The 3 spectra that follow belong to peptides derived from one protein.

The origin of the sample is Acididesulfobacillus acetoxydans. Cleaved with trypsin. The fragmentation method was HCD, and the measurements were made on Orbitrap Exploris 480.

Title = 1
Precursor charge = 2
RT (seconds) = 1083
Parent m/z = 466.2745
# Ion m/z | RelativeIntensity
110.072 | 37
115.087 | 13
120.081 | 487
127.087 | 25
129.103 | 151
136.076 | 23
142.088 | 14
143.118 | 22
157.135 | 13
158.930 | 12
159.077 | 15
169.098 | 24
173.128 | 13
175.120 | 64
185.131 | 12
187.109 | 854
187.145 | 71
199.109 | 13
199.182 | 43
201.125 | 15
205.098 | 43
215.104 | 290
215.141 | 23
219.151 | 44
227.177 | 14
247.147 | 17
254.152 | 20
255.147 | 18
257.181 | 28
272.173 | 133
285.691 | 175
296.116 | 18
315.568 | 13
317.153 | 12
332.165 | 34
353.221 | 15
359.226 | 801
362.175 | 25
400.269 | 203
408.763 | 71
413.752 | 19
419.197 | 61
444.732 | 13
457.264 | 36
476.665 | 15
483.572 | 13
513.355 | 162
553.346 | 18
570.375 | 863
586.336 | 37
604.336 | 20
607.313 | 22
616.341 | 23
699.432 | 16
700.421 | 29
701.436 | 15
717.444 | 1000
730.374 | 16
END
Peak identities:
- y1 +R, 175.12
- y2 +P, 272.17
- y3 +K, 400.27
- y4 +L, 513.36
- y4 2+, 257.18
- y5 +G, 570.38
- y5 2+, 285.69
- y6 +F, 717.44
- y6 2+, 359.23
- y7 2+ +V, 408.76
- b2 +DV, 215.10
- b3 +F, 362.18
- b4 +G, 419.20
- y2-NH3, 255.15
- y5-NH3, 553.35
- y6-NH3, 700.42
- a2, 187.11
- precursor-H2O 2+, 457.26
- internal FG, 205.10
- internal VF-CO, 219.15
- internal VF, 247.15
- imm. F, 120.08
Peptide call: DVFGLKPR - 0.99

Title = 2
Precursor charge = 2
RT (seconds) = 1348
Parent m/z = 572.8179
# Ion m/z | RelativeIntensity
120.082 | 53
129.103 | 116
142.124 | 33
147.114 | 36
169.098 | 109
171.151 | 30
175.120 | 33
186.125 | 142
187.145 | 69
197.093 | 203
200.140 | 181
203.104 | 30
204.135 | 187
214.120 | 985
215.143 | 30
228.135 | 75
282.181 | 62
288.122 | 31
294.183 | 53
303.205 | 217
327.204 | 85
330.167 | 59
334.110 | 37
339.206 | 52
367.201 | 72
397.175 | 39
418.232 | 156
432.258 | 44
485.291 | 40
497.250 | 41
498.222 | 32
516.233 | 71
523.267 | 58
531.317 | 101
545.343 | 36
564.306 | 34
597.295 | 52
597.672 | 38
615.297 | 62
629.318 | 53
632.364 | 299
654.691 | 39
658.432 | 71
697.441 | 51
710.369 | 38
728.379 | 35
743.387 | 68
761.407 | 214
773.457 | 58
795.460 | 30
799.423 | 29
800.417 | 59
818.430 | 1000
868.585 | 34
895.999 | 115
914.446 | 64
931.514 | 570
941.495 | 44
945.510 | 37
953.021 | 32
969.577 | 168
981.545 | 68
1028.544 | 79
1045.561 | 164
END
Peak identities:
- y1 +K, 147.11
- y2 +G, 204.14
- y3 +V, 303.21
- y4 +D, 418.23
- y5 +L, 531.32
- y6 +T, 632.36
- y7 +E, 761.41
- y8 +G, 818.43
- y9 +L, 931.51
- y10 +N, 1045.56
- b2 +VN, 214.12
- b3 +L, 327.20
- b9, 941.50
- y1-H2O, 129.10
- y8-H2O, 800.42
- b2-NH3, 197.09
- b4-NH3, 367.20
- b6-NH3, 597.30
- b7-NH3, 710.37
- a2, 186.13
- precursor-NH3 2+, 564.31
- internal NL-CO, 200.14
- internal NL, 228.14
- internal GET, 288.12
- internal TLD, 330.17
Peptide call: VNLGETLDVGK - 0.99
Probably mixed in: ITNGNGGSHVRIDPVDILKER (4+), giving y1 175.12, y3 432.26, y4 545.34, y5 658.43, y6 773.46, y8 969.58

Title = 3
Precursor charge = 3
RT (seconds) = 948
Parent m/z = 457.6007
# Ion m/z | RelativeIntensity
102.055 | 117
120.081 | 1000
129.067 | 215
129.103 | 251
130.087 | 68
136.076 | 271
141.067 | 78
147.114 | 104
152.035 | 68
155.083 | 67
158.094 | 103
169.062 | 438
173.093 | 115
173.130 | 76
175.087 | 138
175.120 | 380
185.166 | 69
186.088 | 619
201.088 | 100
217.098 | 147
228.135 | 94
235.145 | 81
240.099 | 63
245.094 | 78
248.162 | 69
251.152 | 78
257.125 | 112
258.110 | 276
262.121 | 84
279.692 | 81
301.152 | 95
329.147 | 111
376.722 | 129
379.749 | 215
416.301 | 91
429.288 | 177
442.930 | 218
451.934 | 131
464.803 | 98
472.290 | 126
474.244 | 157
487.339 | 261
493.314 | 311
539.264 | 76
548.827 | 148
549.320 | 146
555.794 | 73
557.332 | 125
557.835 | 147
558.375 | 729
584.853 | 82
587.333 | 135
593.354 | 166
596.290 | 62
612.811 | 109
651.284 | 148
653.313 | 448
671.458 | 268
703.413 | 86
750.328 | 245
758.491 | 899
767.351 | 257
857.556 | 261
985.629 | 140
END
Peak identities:
- y1 +R, 175.12
- y3 +IK, 416.30
- y4 +A, 487.34
- y5 +A, 558.38
- y5 2+, 279.69
- y6 +I, 671.46
- y7 +S, 758.49
- y7 2+, 379.75
- y8 +V, 857.56
- y8 2+, 429.29
- y9 2+ +A, 464.80
- y10 +G, 985.63
- y10 2+, 493.31
- y11 2+ +E, 557.84
- y12 2+ +A, 593.35
- b2 +GQ, 186.09
- b3 +A, 257.13
- y11-H2O 2+, 548.83
- y11-NH3 2+, 549.32
- b2-NH3, 169.06
- b3-NH3, 240.10
- a2, 158.09
- internal GA, 129.07
- internal AE-CO, 173.09
- internal AE, 201.09
- internal GAV, 228.14
- internal AEG, 258.11
- internal QAE, 329.15
- imm. E, 102.06
Peptide call: GQAEGAVSIAAIKR - 0.99
Probably mixed in: FNGGGGFMK (2+), giving y1 147.11, b2 262.12, y5 539.26, y6 596.29, y7 653.31, y8 767.35

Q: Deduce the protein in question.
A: Dihydroprymidine dehydrogenase domain II, 4Fe-4S cluster (DEACI_4127, A0A8S0WRH5).

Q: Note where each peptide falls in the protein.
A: GQAEGAVSIAAIKR (218-231), VNLGETLDVGK (371-381), DVFGLKPR (914-921).

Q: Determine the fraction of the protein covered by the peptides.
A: The protein has 1471 residues and they cover 33 of them (2%).